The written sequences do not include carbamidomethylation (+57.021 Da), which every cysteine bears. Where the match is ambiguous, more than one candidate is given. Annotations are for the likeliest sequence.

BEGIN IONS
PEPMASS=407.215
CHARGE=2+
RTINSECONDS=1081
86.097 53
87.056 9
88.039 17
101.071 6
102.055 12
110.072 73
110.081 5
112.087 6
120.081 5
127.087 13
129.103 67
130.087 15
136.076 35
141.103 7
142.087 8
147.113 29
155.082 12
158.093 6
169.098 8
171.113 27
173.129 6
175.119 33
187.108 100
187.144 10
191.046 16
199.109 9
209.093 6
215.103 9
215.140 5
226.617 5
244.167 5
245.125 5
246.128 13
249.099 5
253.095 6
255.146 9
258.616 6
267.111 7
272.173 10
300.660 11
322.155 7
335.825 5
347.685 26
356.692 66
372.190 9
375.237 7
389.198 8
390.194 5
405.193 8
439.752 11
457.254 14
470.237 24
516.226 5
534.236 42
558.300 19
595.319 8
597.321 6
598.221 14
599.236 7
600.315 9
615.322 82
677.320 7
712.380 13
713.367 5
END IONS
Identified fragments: 175.119: y1 +R | 272.173: y2 +P | 457.254: y4 +GQ | 558.300: y5 +T | 615.322: y6 +G | 712.380: y7 +P | 356.692: y7^2+ | 199.109: b2 +TP | 158.093: y1-NH3 | 255.146: y2-NH3 | 347.685: y7-H2O^2+ | 171.113: a2 | 101.071: immonium Q | 112.087: immonium R-NH3
Candidate sequences:
* TPGTGQPR - almost certain, 99%
Modifications: none | Elemental formula: C33H56N12O12 | Monoisotopic mass: 812.4141 Da | Bonds covered: 6 of 7 | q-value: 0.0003 | Residues the ladder does not order: G5-Q6

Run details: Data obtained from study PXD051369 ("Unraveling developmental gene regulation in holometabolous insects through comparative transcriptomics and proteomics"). The sample was taken from Bombyx mori. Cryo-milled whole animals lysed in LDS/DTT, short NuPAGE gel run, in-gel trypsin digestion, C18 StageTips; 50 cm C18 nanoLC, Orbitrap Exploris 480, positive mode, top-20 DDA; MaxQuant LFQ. Peptides were produced with trypsin as the protease. These are HCD spectra acquired on Orbitrap Exploris 480.